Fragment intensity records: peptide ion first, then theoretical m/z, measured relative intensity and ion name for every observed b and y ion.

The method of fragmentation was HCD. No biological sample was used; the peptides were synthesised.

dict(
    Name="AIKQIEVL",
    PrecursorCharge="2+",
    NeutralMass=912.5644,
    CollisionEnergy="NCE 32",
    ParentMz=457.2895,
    ions=[(132.102,100.0,"y1"),(683.409,42.0,"b6"),(441.282,30.0,"b4"),(231.170,28.0,"y2"),(554.366,27.0,"b5"),(729.451,16.0,"y6"),(185.128,12.0,"b2"),(342.208,12.0,"b6(2+)"),(782.477,8.0,"b7"),(313.223,7.0,"b3")]
)

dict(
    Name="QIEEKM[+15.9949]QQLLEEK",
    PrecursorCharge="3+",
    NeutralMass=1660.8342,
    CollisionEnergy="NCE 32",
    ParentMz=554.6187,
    ions=[(518.282,100.0,"y4"),(631.366,90.2,"y5"),(276.155,84.3,"y2"),(147.113,49.0,"y1"),(710.853,47.1,"y11(2+)"),(405.198,41.2,"y3"),(581.810,41.2,"y9(2+)"),(646.332,31.4,"y10(2+)"),(759.425,27.4,"y6"),(242.150,17.7,"b2"),(887.483,17.7,"y7"),(452.216,15.7,"b7(2+)"),(388.186,13.7,"b6(2+)"),(1034.519,11.8,"y8"),(517.763,9.8,"y8(2+)"),(767.395,9.8,"y12(2+)"),(775.365,5.9,"b6"),(259.645,3.9,"y4(2+)"),(903.424,3.9,"b7"),(572.787,2.0,"b9(2+)"),(1162.614,2.0,"y9")]
)

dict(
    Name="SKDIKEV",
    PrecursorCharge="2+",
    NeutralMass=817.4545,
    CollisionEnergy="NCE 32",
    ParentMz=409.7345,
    ions=[(375.224,100.0,"y3"),(331.161,89.4,"b3"),(603.335,75.3,"y5"),(216.134,71.8,"b2"),(118.086,57.7,"y1"),(444.245,40.0,"b4"),(351.195,34.1,"b6(2+)"),(366.219,32.9,"y6(2+)"),(488.308,30.6,"y4"),(572.340,17.7,"b5"),(701.383,16.5,"b6"),(247.129,9.4,"y2"),(731.430,8.2,"y6")]
)

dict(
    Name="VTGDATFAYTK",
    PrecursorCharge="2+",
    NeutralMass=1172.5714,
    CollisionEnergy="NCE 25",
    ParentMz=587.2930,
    ions=[(973.463,100.0,"y9"),(201.123,39.0,"b2"),(1074.510,32.0,"y10"),(730.377,15.0,"y6"),(801.414,14.0,"y7"),(537.759,12.0,"y10(2+)"),(916.441,10.0,"y8"),(629.329,9.0,"y5"),(248.160,5.0,"y2"),(411.224,5.0,"y3"),(482.261,5.0,"y4"),(373.172,4.0,"b4"),(147.113,2.0,"y1"),(444.209,2.0,"b5")]
)

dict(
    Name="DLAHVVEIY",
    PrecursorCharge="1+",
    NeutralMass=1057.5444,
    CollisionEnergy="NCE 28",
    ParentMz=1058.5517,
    ions=[(536.283,100.0,"b5"),(764.394,94.0,"b7"),(437.214,72.0,"b4"),(635.351,63.0,"b6"),(877.478,59.0,"b8"),(759.404,12.0,"y6"),(830.441,4.0,"y7"),(943.525,1.0,"y8")]
)

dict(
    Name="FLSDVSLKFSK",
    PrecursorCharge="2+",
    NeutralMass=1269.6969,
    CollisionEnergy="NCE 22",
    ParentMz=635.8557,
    ions=[(1010.552,100.0,"y9"),(505.779,52.0,"y9(2+)"),(261.160,42.0,"b2"),(709.424,25.0,"y6"),(562.322,18.0,"y10(2+)"),(923.520,13.0,"y8"),(463.219,10.0,"b4"),(808.493,10.0,"y7"),(234.145,9.0,"y2"),(381.213,9.0,"y3"),(1124.599,9.0,"b10"),(348.192,8.0,"b3"),(147.113,6.0,"y1"),(509.308,6.0,"y4"),(1037.567,6.0,"b9"),(762.403,5.0,"b7"),(622.392,4.0,"y5"),(1123.636,4.0,"y10")]
)

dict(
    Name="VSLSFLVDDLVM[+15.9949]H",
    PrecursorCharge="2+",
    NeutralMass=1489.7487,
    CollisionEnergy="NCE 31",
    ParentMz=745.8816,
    ions=[(844.387,100.0,"y7"),(957.471,73.0,"y8"),(303.112,55.0,"y2"),(1191.571,43.0,"y10"),(187.108,38.0,"b2"),(1104.539,38.0,"y9"),(745.319,28.0,"y6"),(402.181,23.0,"y3"),(630.292,22.0,"y5"),(387.224,20.0,"b4"),(156.077,17.0,"y1"),(515.265,17.0,"y4"),(534.292,11.0,"b5"),(647.376,10.0,"b6"),(1304.656,10.0,"y11")]
)

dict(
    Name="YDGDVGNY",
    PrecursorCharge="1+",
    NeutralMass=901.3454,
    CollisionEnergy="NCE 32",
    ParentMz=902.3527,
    ions=[(451.146,100.0,"b4"),(279.098,52.0,"b2"),(336.119,30.0,"b3"),(296.124,12.0,"y2"),(550.214,11.0,"b5"),(607.236,10.0,"b6"),(353.146,8.0,"y3"),(721.279,6.0,"b7"),(182.081,5.0,"y1"),(452.214,4.0,"y4")]
)

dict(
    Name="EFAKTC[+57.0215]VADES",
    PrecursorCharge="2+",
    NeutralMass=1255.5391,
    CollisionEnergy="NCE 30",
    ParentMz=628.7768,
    ions=[(1022.461,100.0,"b9"),(980.435,82.1,"y9"),(106.050,78.6,"y1"),(235.092,67.9,"y2"),(277.118,50.0,"b2"),(836.397,35.7,"b7"),(907.434,28.6,"b8"),(909.398,28.6,"y8"),(350.119,25.0,"y3"),(421.157,25.0,"y4"),(577.298,25.0,"b5"),(737.329,21.4,"b6"),(348.155,17.9,"b3")]
)

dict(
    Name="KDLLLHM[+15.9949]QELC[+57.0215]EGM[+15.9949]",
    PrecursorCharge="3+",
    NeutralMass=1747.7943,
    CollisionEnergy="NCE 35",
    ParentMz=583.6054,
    ions=[(166.053,100.0,"y1"),(223.075,53.0,"y2"),(562.792,40.0,"b9(2+)"),(619.334,24.0,"b10(2+)"),(498.271,10.0,"b8(2+)"),(244.129,9.0,"b2"),(583.381,9.0,"b5"),(357.213,8.0,"b3"),(470.297,7.0,"b4"),(699.349,7.0,"b11(2+)"),(720.440,7.0,"b6"),(360.724,3.0,"b6(2+)"),(434.241,3.0,"b7(2+)"),(792.381,3.0,"b13(2+)"),(867.476,3.0,"b7"),(1124.577,3.0,"b9"),(352.117,2.0,"y3"),(512.148,2.0,"y4"),(763.871,2.0,"b12(2+)"),(995.534,2.0,"b8"),(1237.661,2.0,"b10")]
)

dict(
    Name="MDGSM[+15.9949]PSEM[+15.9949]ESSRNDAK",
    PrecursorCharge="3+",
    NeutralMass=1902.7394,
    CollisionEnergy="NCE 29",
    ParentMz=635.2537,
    ions=[(683.799,100.0,"y12(2+)"),(635.272,41.0,"y11(2+)"),(829.343,35.0,"y15(2+)"),(886.857,35.0,"y16(2+)"),(218.150,22.0,"y2"),(247.075,16.0,"b2"),(757.317,13.0,"y13(2+)"),(147.113,7.0,"y1"),(304.096,6.0,"b3"),(800.833,5.0,"y14(2+)"),(527.235,4.0,"y9(2+)"),(843.806,4.0,"b15(2+)"),(1366.590,4.0,"y12"),(391.128,3.0,"b4"),(538.164,3.0,"b5"),(906.428,3.0,"y8")]
)